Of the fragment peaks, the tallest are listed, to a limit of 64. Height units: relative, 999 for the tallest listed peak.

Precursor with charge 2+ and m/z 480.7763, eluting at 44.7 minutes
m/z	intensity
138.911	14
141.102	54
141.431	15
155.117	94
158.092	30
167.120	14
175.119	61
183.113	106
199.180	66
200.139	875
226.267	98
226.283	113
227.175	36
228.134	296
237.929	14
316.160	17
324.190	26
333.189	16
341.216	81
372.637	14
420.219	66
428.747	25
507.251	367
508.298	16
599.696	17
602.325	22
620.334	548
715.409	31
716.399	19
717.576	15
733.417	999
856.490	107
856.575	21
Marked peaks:
158.092  y1-NH3
175.119  y1
199.180  internal IL-CO
200.139  a2
227.175  internal IL
228.134  b2
316.160  y3-NH3
324.190  b3-NH3
333.189  y3
341.216  b3
420.219  y4
507.251  y5
602.325  y6-H2O
620.334  y6
716.399  y7-NH3
733.417  y7
Possible sequences: {"NILLSSSAR": 0.99}
Modified residues: none; Elemental formula: C40H73N13O14; Calculated mass: 959.5400 Da; Precursor mass error: -2.0 ppm; Share of listed intensity explained: 82%; Bonds covered: 6 of 8; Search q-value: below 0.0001; From protein: Uncharacterized protein (CHLRE_02g088050v5, A0A2K3E136); Measured neutral mass: 959.538 Da; Order not fixed by the main ion series: N1-I2, S7-A8

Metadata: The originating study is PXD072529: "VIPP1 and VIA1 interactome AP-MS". Species listed for the study: Synechocystis sp. PCC 6803 and Chlamydomonas reinhardtii. Experimental condition: extract: co-immunoprecipitation eluate, in-gel trypsin digest. The protein sample was treated with trypsin for digestion. Frag. method: HCD.